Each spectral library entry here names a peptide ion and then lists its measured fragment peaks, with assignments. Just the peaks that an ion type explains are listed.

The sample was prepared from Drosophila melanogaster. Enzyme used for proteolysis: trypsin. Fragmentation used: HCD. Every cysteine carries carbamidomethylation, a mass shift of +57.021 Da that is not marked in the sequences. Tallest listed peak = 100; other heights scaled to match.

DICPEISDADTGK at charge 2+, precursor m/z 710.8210
1) 129.103=5 y1-H2O
2) 133.044=85 immonium C(cam)
3) 147.114=4 y1
4) 186.124=2 y2-H2O
5) 199.109=4 internal PE-CO
6) 201.124=46 a2
7) 204.135=7 y2
8) 227.104=11 internal PE
9) 229.119=19 b2
10) 258.092=4 internal CP
11) 305.183=13 y3
12) 340.188=5 internal PEI
13) 361.155=3 a3
14) 387.135=11 internal CPE
15) 389.151=18 b3
16) 420.211=4 y4
17) 491.248=13 y5
18) 500.221=3 internal ICPE
19) 516.746=8 y10++
20) 542.247=3 internal PEISD
21) 587.759=7 y11-H2O++
22) 596.764=13 y11++
23) 606.278=7 y6
24) 675.297=2 y7-H2O
25) 693.308=36 y7
26) 806.393=20 y8
27) 917.427=4 y9-H2O
28) 935.435=11 y9
29) 1014.477=6 y10-H2O
30) 1032.489=100 y10
31) 1175.501=3 y11-NH3
32) 1192.521=10 y11
Match probability: 0.99

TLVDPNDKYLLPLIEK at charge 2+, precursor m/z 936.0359
1) 129.103=24 y1-H2O
2) 130.087=13 y1-NH3
3) 136.076=15 immonium Y
4) 147.113=26 y1
5) 183.150=20 internal LP-CO
6) 187.145=82 a2
7) 197.129=12 b2-H2O
8) 211.145=33 internal LP
9) 212.104=9 internal PN
10) 215.140=92 b2
11) 243.136=9 internal IE
12) 258.146=29 y2-H2O
13) 276.156=32 y2
14) 314.210=7 b3
15) 324.229=13 internal LLP
16) 327.132=16 internal DPN
17) 389.241=29 y3
18) 429.236=18 b4
19) 442.159=8 internal DPND
20) 453.272=14 internal PLIE
21) 455.229=17 internal PNDK
22) 599.379=100 y5
23) 618.293=6 internal PNDKY
24) 712.460=23 y6
25) 721.919=33 y12++
26) 731.380=10 internal PNDKYL
27) 779.437=5 y13++
28) 779.935=9 y13++ iso1
29) 825.550=14 y7
30) 883.459=5 b8
31) 988.610=21 y8
32) 1046.525=6 b9
33) 1116.715=9 y9
34) 1159.601=15 b10
35) 1231.733=8 y10
36) 1272.687=36 b11
37) 1442.833=22 y12
38) 1557.863=8 y13
Match probability: 0.99